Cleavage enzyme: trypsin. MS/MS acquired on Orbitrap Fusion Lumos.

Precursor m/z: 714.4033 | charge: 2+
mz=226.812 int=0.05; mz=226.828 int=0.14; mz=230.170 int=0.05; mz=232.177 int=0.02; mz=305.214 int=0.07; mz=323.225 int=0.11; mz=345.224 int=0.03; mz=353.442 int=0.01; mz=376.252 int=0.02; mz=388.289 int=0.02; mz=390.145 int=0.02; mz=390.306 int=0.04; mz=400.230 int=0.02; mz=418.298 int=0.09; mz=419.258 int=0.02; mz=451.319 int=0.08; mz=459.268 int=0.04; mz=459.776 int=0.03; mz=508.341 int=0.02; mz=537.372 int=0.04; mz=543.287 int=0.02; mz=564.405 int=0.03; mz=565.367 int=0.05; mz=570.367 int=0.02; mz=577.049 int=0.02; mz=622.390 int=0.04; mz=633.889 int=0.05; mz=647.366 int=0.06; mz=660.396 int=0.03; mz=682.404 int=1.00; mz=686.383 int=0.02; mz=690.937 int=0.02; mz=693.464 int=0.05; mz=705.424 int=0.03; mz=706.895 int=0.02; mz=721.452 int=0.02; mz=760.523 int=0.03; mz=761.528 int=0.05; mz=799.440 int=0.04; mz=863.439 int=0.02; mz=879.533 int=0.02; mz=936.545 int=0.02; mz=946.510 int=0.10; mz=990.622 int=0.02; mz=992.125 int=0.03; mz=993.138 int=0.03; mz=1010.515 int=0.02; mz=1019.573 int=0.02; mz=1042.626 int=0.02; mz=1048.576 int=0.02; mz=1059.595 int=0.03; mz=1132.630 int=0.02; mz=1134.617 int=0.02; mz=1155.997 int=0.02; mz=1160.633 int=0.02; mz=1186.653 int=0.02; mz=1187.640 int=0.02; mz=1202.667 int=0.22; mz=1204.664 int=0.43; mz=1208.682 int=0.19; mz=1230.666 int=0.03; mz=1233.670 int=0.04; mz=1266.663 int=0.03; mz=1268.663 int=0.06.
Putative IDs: {"[+304.2071]-LFGVGTGM[+15.9949]GLR": "90%"}
Formula: C57[13C]7H107N15[15N]2O17S | Calculated mass: 1426.7927 Da | Precursor mass error: -0.5 ppm | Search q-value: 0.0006 | Precursor neutral mass: 1426.792 Da
Explained peaks: 305.214 = whole tag, 345.224 = y3, 390.306 = a1, 418.298 = b1, 537.372 = a2, 565.367 = b2, 622.390 = b3, 682.404 = parent-CH4SO^2, 693.464 = a4, 721.452 = b4, 799.440 = y9-CH4SO, 863.439 = y9, 879.533 = b6, 936.545 = b7, 946.510 = y10-CH4SO, 1010.515 = y10